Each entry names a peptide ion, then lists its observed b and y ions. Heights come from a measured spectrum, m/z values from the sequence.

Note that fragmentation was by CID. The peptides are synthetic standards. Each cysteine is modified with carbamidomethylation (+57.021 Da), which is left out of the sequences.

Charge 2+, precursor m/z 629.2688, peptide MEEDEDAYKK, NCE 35
[261.090, 26] b2
[275.208, 8] y2
[312.671, 1] y5++
[377.193, 3] y6++
[390.133, 8] b3
[434.706, 1] y7++
[438.271, 9] y3
[499.227, 32] y8++
[505.160, 24] b4
[509.308, 33] y4
[556.216, 35] b9++
[563.749, 30] y9++
[624.335, 2] y5
[749.229, 15] b6
[753.378, 37] y6
[820.267, 3] b7
[868.405, 46] y7
[983.330, 19] b8
[997.447, 100] y8
[1111.425, 15] b9
[1126.490, 18] y9

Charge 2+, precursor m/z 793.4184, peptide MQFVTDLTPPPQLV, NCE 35
[506.243, 3] b4
[553.334, 2] y5
[607.291, 3] b5
[650.387, 100] y6
[722.318, 2] b6
[751.435, 21] y7
[835.402, 17] b7
[936.450, 71] b8
[979.546, 3] y9
[1033.502, 1] b9
[1080.594, 4] y10
[1355.666, 2] b12

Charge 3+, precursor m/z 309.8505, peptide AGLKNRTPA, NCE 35
[129.066, 4] b2
[187.108, 2] y2
[288.155, 2] y3
[343.701, 6] y6++
[371.222, 5] b7++
[400.243, 34] y7++
[419.748, 8] b8++
[428.754, 100] y8++

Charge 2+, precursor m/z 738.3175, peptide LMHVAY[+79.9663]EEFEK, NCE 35
[276.155, 2] y2
[382.191, 18] b3
[423.224, 3] y3
[481.259, 10] b4
[527.209, 2] b8++
[552.266, 8] y4
[600.743, 3] b9++
[616.255, 100] y9++
[665.265, 2] b10++
[681.309, 12] y5
[681.775, 7] y10++
[795.326, 4] b6
[924.369, 11] b7
[995.376, 41] y7
[1053.411, 6] b8
[1094.444, 20] y8
[1200.479, 4] b9
[1231.503, 4] y9
[1329.522, 6] b10

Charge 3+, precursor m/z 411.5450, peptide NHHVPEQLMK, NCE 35
[147.113, 5] y1
[195.088, 2] b3++
[244.622, 8] b4++
[252.109, 9] b2
[278.153, 2] y2
[293.148, 2] b5++
[324.673, 1] y5++
[357.670, 7] b6++
[373.199, 100] y6++
[389.168, 31] b3
[391.237, 5] y3
[421.699, 4] b7++
[422.733, 6] y7++
[478.241, 20] b8++
[488.236, 29] b4
[491.263, 4] y8++
[519.296, 11] y4
[543.761, 8] b9++
[559.792, 7] y9++
[648.339, 5] y5
[745.391, 29] y6

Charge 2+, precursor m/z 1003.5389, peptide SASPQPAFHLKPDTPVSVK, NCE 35
[333.213, 7] y3
[343.161, 1] b4
[432.282, 1] y4
[471.220, 4] b5
[529.334, 19] y5
[542.324, 3] y10++
[582.812, 2] b11++
[610.854, 4] y11++
[630.382, 62] y6
[631.338, 19] b12++
[639.310, 2] b7
[684.388, 2] y12++
[739.375, 4] b14++
[745.409, 5] y7
[768.433, 65] y14++
[786.378, 9] b8
[787.902, 2] b15++
[832.462, 3] y15++
[837.436, 6] b16++
[842.462, 97] y8
[880.988, 100] y16++
[923.437, 20] b9
[924.504, 56] y17++
[930.486, 31] b18++
[960.023, 10] y18++
[970.557, 39] y9
[1036.521, 40] b10
[1083.641, 20] y10
[1164.616, 55] b11
[1220.700, 32] y11
[1261.669, 2] b12
[1367.768, 11] y12
[1376.696, 70] b13
[1438.805, 4] y13
[1477.743, 13] b14
[1535.858, 21] y14
[1574.796, 1] b15
[1673.865, 6] b16
[1760.897, 3] b17

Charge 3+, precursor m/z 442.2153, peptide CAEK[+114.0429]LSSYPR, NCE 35
[136.589, 2] y2++
[175.119, 8] y1
[218.121, 1] y3++
[232.075, 12] b2
[261.637, 5] y4++
[272.172, 37] y2
[302.131, 5] b4++
[305.153, 23] y5++
[358.673, 100] b5++
[361.118, 18] b3
[402.189, 51] b6++
[435.235, 34] y3
[482.764, 5] y7++
[522.267, 78] y4
[527.237, 9] b8++
[547.285, 20] y8++
[575.763, 3] b9++
[582.804, 5] y9++
[603.255, 8] b4
[609.299, 82] y5
[716.340, 20] b5
[722.383, 4] y6
[803.372, 2] b6

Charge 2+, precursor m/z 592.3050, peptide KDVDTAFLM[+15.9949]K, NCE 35
[244.129, 32] b2
[280.140, 1] b5++
[315.658, 5] b6++
[343.198, 21] b3
[389.193, 5] b7++
[421.210, 11] y7++
[445.735, 38] b8++
[458.225, 2] b4
[470.744, 100] y8++
[519.252, 8] b9++
[528.258, 19] y9++
[554.301, 2] y4
[559.272, 56] b5
[630.309, 1] b6
[777.378, 2] b7
[841.412, 25] y7
[940.481, 27] y8
[1037.497, 1] b9
[1055.508, 2] y9